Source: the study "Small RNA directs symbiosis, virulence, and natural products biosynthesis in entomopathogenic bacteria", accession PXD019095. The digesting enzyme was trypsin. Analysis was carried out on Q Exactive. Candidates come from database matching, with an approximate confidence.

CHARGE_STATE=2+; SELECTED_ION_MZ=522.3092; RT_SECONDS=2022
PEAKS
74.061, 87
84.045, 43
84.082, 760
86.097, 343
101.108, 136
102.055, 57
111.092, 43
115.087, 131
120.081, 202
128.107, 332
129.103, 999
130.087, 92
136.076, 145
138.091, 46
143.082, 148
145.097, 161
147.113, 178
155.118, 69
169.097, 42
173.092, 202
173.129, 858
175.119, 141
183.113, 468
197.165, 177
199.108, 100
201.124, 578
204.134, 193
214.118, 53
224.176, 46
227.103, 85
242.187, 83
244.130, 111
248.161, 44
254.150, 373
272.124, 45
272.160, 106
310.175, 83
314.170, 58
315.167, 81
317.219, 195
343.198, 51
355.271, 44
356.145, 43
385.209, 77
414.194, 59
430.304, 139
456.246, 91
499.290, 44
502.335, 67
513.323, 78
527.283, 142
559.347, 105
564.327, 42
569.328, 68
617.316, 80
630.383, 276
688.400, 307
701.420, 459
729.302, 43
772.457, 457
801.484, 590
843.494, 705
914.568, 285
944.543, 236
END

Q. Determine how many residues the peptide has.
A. It contains 11 residues.

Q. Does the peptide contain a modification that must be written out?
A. No, none to report.

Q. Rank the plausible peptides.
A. VTAAAAELLGK, confident

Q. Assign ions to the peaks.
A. 147.113 y1 +K, 204.134 y2 +G, 317.219 y3 +L, 430.304 y4 +L, 559.347 y5 +E, 630.383 y6 +A, 701.420 y7 +A, 772.457 y8 +A, 843.494 y9 +A, 944.543 y10 +T, 201.124 b2 +VT, 272.160 b3 +A, 343.198 b4 +A, 129.103 y1-H2O, 130.087 y1-NH3, 183.113 b2-H2O, 254.150 b3-H2O, 173.129 a2, 115.087 int AA-CO, 143.082 int AA, 145.097 int TA-CO, 173.092 int TA, 214.118 int AAA, 244.130 int TAA, 272.124 int AAE, 314.170 int AEL, 315.167 int TAAA, 385.209 int AAEL, 74.061 imm. T, 84.045 imm. E-H2O, 84.082 imm. K-NH3, 86.097 imm. L/I, 101.108 imm. K, 102.055 imm. E
Likely co-fragmented peptide: KLLGETLLR, 2+, precursor 521.84. Ions: 175.119 y1, 242.187 b2, 355.271 b3, 502.335 y4, 688.400 y6, 801.484 y7, 914.568 y8